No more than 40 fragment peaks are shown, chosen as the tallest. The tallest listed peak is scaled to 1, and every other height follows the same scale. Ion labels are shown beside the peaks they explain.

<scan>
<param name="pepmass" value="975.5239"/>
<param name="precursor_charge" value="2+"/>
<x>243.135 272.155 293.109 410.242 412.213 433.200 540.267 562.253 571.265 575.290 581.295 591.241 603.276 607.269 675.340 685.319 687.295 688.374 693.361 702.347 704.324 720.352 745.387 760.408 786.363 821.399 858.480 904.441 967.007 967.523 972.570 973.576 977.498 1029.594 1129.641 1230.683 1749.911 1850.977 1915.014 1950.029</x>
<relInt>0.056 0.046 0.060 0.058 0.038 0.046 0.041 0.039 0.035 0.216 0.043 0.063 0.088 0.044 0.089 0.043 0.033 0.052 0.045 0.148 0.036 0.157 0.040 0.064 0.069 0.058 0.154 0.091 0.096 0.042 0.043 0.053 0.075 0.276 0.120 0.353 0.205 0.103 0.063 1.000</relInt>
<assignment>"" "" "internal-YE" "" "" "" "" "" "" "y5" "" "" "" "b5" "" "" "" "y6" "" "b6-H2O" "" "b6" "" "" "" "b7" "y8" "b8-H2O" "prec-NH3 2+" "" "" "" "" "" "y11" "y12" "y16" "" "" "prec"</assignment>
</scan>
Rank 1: VTYENLTTGIVAIHSGFK
Confidence: very likely, 90%
Mods: none; Formula: C89H140N22O27; Theoretical neutral mass: 1949.0258 Da; Mass error: +3.8 ppm; Backbone bonds with an ion: 7 of 17; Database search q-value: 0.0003; Observed mass: 1949.033 Da; Stretches of unproven order: V1-T2, Y3-N5, T8-I10, V11-A12, H14-K18

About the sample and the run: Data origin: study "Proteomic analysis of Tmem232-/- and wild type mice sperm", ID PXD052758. This sample is of Mus musculus origin. Sample conditions: material: sperm from caudal epididymis; time: 8 weeks old; multiplexed genotypes: Tmem232 knockout and wild type. Digestion of the proteins employed trypsin. Measurements were performed with timsTOF Pro as the instrument. These are deconvoluted peaks, so an ion of higher charge, the precursor included, can appear at its 1+ m/z.